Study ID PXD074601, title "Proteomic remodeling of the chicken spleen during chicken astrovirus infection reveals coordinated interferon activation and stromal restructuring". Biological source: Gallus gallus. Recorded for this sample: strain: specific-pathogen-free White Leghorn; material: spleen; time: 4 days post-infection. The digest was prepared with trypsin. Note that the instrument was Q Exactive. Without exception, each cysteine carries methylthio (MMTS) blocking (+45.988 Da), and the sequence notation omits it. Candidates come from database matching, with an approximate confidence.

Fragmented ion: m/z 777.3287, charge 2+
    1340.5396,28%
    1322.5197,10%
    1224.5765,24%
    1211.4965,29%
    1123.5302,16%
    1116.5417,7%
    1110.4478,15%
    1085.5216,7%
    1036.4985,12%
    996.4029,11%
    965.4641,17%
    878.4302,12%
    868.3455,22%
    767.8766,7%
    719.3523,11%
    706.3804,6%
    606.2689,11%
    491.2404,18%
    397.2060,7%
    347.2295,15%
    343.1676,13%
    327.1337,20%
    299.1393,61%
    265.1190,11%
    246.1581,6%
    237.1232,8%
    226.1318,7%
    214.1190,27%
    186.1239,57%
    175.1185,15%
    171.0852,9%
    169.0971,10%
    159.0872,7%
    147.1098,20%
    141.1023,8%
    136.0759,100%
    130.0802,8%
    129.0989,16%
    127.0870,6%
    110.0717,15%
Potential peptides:
1) NVETNQCLDNMAR 99%
Mods: only the fixed ones; Monoisotopic mass: 1552.6432 Da; Precursor error: -0.2 ppm; Share of listed intensity explained: 38%; Bonds covered: 10 of 12; Source protein: Polypeptide N-acetylgalactosaminyltransferase (GALNT1, Q5ZJL1); Location: 436-448; Protein's organism: Gallus gallus; Precursor neutral mass: 1552.643 Da
Matched peaks:
    1340.5396,28% "y11"
    1322.5197,10% "y11-H2O"
    1224.5765,24% "none"
    1211.4965,29% "y10"
    1123.5302,16% "none"
    1116.5417,7% "none"
    1110.4478,15% "y9"
    1085.5216,7% "none"
    1036.4985,12% "none"
    996.4029,11% "y8"
    965.4641,17% "none"
    878.4302,12% "none"
    868.3455,22% "y7"
    767.8766,7% "none"
    719.3523,11% "y6"
    706.3804,6% "none"
    606.2689,11% "y5"
    491.2404,18% "y4"
    397.2060,7% "none"
    347.2295,15% "none"
    343.1676,13% "b3"
    327.1337,20% "none"
    299.1393,61% "none"
    265.1190,11% "none"
    246.1581,6% "y2"
    237.1232,8% "none"
    226.1318,7% "none"
    214.1190,27% "b2"
    186.1239,57% "a2"
    175.1185,15% "y1"
    171.0852,9% "none"
    169.0971,10% "none"
    159.0872,7% "none"
    147.1098,20% "none"
    141.1023,8% "none"
    136.0759,100% "none"
    130.0802,8% "none"
    129.0989,16% "none"
    127.0870,6% "none"
    110.0717,15% "none"
Likely interfering peptide: YYTSASGDEMVSLK, 2+, precursor 775.85. Ions: b2 327.1337, y3 347.2295, y6 706.3804, y8 878.4302, y9 965.4641, y10 1036.4985, y11 1123.5302, y12 1224.5765